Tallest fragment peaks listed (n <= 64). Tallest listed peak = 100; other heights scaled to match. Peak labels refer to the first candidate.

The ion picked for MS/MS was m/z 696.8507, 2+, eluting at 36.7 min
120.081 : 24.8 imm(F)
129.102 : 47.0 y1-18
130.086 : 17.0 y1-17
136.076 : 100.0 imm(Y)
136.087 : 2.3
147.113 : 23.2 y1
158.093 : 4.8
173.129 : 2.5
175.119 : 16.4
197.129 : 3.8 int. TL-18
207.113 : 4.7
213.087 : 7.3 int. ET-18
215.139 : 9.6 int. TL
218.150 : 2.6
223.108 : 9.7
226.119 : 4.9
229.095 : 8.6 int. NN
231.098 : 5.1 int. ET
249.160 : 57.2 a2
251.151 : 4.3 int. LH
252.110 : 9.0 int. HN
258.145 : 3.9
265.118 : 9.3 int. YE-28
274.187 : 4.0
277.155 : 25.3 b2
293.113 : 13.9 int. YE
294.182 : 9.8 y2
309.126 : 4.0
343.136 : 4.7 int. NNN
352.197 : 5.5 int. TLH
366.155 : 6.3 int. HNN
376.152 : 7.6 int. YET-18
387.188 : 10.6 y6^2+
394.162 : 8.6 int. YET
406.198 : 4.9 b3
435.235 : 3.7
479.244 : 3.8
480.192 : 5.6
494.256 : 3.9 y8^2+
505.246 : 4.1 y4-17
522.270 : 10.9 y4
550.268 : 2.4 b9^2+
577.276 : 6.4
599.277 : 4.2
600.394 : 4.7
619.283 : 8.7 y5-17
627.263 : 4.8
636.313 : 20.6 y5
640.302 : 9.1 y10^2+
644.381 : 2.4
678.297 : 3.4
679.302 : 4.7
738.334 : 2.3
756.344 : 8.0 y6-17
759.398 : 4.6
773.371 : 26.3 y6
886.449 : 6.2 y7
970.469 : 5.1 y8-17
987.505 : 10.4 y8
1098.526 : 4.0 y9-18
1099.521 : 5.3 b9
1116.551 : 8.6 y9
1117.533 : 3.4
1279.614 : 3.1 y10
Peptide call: IYETLHNNNFK (99%)
Mods: none
Formula: C63H93N17O19
Mass error: +2.5 ppm
Protein match: HD domain protein (TDE_1373, Q73MY3)
Protein positions: 150-160
Neutral mass: 1391.687 Da

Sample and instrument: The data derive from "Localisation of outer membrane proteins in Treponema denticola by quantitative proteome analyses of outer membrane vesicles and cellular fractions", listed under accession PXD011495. Organism of origin: Treponema denticola ATCC 35405. Experimental condition: strain: ATCC 35405. The proteins had been digested by trypsin. How were the spectra acquired? On Q Exactive, using HCD.